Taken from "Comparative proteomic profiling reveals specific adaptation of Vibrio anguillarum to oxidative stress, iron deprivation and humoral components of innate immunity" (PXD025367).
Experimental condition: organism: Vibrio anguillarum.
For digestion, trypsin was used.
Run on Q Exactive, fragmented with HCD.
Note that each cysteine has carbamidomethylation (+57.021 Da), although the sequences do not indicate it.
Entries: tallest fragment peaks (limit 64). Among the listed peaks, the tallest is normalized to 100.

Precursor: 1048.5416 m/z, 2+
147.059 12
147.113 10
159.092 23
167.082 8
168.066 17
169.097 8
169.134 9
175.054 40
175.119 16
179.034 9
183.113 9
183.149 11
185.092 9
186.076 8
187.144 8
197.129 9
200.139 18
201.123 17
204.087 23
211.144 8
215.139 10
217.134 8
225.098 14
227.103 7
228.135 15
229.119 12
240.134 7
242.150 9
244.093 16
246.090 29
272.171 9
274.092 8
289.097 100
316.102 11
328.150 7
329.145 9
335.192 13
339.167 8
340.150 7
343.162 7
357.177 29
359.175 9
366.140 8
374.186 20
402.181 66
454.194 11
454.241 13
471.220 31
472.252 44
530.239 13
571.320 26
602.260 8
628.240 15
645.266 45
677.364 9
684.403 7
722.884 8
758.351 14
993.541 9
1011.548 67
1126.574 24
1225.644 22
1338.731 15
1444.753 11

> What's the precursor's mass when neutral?
Result 2095.069 Da; calc: (m/z − 1.00728) × 2.

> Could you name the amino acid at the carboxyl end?
Lysine, written K.

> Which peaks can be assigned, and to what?
| m/z | ion |
|---|---|
| 147.11 | y1 +K |
| 335.19 | y3 +ST |
| 472.25 | y4 +H |
| 571.32 | y5 +V |
| 684.40 | y6 +I |
| 1011.55 | y9 +PET |
| 1126.57 | y10 +D |
| 1225.64 | y11 +V |
| 1338.73 | y12 +L |
| 175.05 | b1 +[+43.0058]-M |
| 289.10 | b2 +N |
| 402.18 | b3 +L |
| 530.24 | b4 +Q |
| 645.27 | b5 +D |
| 758.35 | b6 +L |
| 454.24 | y4-H2O |
| 993.54 | y9-H2O |
| 628.24 | b5-NH3 |
| 147.06 | a1 |
| 374.19 | a3 |
| 187.14 | int(TI-CO) |
| 197.13 | int(TI-H2O) |
| 200.14 | int(NL-CO) |
| 201.12 | int(DL-CO) |
| 215.14 | int(TI) |
| 225.10 | int(HS) |
| 227.10 | int(PE) |
| 228.14 | int(NL) |
| 229.12 | int(DL) |
| 242.15 | int(LQ) |
| 244.09 | int(QD) |
| 328.15 | int(PET) |
| 357.18 | int(LQD) |
| 471.22 | int(NLQD) |
| 677.36 | int(PETIVH) |

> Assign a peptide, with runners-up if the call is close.
[+43.0058]-MNLQDLLVDPETIVHSTK, strong